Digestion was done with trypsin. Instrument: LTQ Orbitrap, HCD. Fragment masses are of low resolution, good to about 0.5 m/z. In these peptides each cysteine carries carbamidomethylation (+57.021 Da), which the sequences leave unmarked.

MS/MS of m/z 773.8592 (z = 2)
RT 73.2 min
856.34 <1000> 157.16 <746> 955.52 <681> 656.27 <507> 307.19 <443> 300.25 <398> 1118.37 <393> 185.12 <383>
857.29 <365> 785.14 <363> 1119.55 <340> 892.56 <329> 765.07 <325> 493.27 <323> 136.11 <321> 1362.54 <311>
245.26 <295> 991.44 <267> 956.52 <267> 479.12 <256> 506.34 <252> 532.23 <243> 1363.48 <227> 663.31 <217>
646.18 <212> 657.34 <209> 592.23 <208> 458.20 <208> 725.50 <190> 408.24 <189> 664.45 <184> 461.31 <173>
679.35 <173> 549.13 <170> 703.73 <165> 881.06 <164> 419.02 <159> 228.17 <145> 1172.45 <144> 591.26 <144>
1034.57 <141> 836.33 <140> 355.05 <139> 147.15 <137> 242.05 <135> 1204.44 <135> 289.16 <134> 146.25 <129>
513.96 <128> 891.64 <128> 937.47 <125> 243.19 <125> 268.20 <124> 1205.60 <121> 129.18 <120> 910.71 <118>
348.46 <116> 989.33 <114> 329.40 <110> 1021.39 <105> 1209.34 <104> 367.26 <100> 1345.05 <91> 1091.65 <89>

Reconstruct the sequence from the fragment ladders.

Neutral mass 1545.704 Da (precursor m/z 773.8592, 2+).

The y series is read from the C-terminus and starts from water plus a proton (19.018):
y1 147.15: +128.13 = K/Q
y2 307.19: +160.04 = C(+57.02)
y? 493.27: +186.08 = a gap that may be W, or A + D, or E + G, or S + V (this step gives no order)
y? 656.27: +163.00 = Y
y? 785.14: +128.87 = E
y? 856.34: +71.20 = A
y? 955.52: +99.18 = V
y? 1118.37: +162.85 = Y
y? 1362.54: +244.17 = a gap that may be D + E, or F + P, or L/I + M, or M(+15.99) + P (this step gives no order)
The last y ion falls 184.17 short of MH+, which corresponds to a gap that may be A + L/I, or P + S (this step gives no order)

b-ion series, N-terminus onward, starting at 1.007 (a proton):
b2 185.12: +184.11 = a gap that may be A + L/I, or P + S (this step gives no order)
b3 300.25: +115.13 = D
b5 592.23: +291.98 = a gap that may be E + Y (this step gives no order)

Given the precursor mass, the b ion at 300.25 and the y ion at 1118.37 break bonds that are 129.10 apart: E

Reading, N- to C-terminus: [184.11 Da]DEYVAEY[186.08 Da]C(K/Q) (unresolved stretches are given as masses).

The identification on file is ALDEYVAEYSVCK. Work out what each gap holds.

Gap 184.11 -> AL (184.121)
Gap 186.08 -> SV (186.100)
Peptide mass: 1545.702 Da (calculated).

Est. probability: 99%
Marked peaks:
856.34: y7
157.16: a2
955.52: y8
656.27: y5
307.19: y2
300.25: b3
1118.37: y9
185.12: b2
857.29: y7 isotope
785.14: y6
1119.55: y9 isotope
765.07: p-H2O++
493.27: y4
136.11: immonium Y
1362.54: y11
956.52: y8 isotope
1363.48: y11 isotope
657.34: y5 isotope
592.23: b5
147.15: y1
289.16: y2-H2O
937.47: y8-H2O
129.18: y1-H2O